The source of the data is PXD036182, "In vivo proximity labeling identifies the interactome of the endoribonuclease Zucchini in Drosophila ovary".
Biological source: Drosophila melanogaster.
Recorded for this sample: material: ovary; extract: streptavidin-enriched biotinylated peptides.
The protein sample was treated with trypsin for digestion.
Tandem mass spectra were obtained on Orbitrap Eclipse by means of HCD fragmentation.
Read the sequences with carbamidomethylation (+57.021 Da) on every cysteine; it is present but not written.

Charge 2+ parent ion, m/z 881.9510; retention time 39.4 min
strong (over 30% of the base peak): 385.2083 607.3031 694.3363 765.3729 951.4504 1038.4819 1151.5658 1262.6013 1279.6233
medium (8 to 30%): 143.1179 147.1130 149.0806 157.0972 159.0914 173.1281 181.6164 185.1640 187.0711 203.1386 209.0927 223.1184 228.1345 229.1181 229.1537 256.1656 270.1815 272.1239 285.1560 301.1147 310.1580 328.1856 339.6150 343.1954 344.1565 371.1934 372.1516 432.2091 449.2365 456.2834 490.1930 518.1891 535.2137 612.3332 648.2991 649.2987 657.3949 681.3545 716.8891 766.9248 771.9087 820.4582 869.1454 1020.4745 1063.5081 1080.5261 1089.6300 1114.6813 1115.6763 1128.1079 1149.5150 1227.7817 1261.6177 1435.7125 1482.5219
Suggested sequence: LDVGVQLSWASGTSNTK (0.99)
Modified residues: none; Explained intensity: 59%; Cleavages seen: 12 of 16; Order not fixed by the main ion series: L1-D2, G12-T13, S14-T16
Fragment matches:
- 147.1130: y1
- 157.0972: internal-VG
- 159.0914: W immonium
- 228.1345: internal-VQ
- 229.1181: b2
- 256.1656: internal-VGV
- 272.1239: internal-DVG
- 285.1560: internal-GVQ
- 328.1856: b3
- 371.1934: internal-DVGV
- 385.2083: b4
- 432.2091: y4-NH3
- 449.2365: y4
- 607.3031: y6
- 612.3332: b6
- 694.3363: y7
- 765.3729: y8
- 951.4504: y9
- 1020.4745: y10-H2O
- 1038.4819: y10
- 1151.5658: y11
- 1261.6177: y12-H2O
- 1262.6013: y12-NH3
- 1279.6233: y12
- 1435.7125: y14